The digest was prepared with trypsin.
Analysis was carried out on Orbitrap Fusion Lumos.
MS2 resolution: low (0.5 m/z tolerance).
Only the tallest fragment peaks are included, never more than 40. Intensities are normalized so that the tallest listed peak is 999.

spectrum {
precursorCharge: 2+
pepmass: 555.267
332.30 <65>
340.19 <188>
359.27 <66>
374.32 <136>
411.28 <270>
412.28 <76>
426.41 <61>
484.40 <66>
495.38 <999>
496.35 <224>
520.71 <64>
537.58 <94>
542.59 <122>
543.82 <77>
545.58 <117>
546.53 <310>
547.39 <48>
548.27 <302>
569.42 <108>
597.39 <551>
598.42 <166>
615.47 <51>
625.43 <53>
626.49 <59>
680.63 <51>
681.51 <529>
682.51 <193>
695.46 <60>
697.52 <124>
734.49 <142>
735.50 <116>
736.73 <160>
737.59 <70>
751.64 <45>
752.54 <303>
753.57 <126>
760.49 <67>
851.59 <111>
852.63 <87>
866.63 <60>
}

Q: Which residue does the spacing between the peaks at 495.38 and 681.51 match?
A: The two peaks differ by 186.13; this matches tryptophan (W), residue mass 186.08.

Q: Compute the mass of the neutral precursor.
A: 1108.519 Da = 2 × (m/z − 1.00728).

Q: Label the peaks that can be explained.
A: y3 = 332.30, b3-H2O = 340.19, b4-H2O = 411.28, b4-H2O isotope = 412.28, y7++ = 426.41, y4 = 495.38, y4 isotope = 496.35, parent-H2O++ = 546.53, b5-H2O = 597.39, b5-H2O isotope = 598.42, b5 = 615.47, y5 = 681.51, y5 isotope = 682.51, y6 = 752.54, y6 isotope = 753.57, b6-H2O = 760.49, y7 = 851.59

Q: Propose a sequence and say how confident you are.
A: EEVAWYQGK
Match confidence: high

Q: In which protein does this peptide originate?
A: Uncharacterized protein (SELMODRAFT_184773, D8T294), residues 41 to 49; the same sequence is also encoded elsewhere (other genes: 1).

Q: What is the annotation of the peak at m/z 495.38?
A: Assignment for m/z 495.38: y4, i.e. the last 4 residues (YQGK), charge 1+.